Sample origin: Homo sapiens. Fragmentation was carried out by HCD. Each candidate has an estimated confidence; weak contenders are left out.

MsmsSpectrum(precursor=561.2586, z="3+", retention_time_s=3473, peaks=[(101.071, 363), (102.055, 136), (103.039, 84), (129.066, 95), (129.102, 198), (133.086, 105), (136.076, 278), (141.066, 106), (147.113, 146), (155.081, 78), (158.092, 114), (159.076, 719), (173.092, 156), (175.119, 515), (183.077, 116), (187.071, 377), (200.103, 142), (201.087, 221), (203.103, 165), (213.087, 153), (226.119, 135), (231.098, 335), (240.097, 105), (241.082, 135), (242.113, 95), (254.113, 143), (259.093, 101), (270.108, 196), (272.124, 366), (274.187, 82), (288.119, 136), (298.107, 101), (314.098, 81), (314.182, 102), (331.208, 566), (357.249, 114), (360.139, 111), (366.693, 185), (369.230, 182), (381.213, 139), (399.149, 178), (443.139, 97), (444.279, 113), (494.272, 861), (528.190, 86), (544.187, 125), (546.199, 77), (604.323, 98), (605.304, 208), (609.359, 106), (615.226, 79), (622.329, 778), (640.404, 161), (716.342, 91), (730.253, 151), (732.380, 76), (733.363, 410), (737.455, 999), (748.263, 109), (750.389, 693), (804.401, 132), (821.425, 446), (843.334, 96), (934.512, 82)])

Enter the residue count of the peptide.
15 residues.

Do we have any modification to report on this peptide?
No modification to report.

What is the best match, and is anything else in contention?
DATEESDLAQQYGVR
How sure: 99%

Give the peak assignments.
101.07,immonium Q
102.06,immonium E
136.08,immonium Y
155.08,internal AT-H2O
158.09,y1-NH3
159.08,a2
173.09,internal AT
175.12,y1
187.07,b2
200.10,internal AQ
203.10,internal TE-CO
213.09,internal TE-H2O
231.10,internal TE
241.08,internal EE-H2O
259.09,internal EE
270.11,b3-H2O
274.19,y2
288.12,b3
314.18,y3-NH3
331.21,y3
360.14,internal TEE
399.15,b4-H2O
494.27,y4
528.19,b5-H2O
546.20,b5
605.30,y5-NH3
615.23,b6-H2O
622.33,y5
730.25,b7-H2O
733.36,y6-NH3
748.26,b7
750.39,y6
804.40,y7-NH3
821.43,y7
843.33,b8-H2O
934.51,y8

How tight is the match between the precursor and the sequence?
From the calculated m/z, 561.2603, an error of -3.1 ppm follows.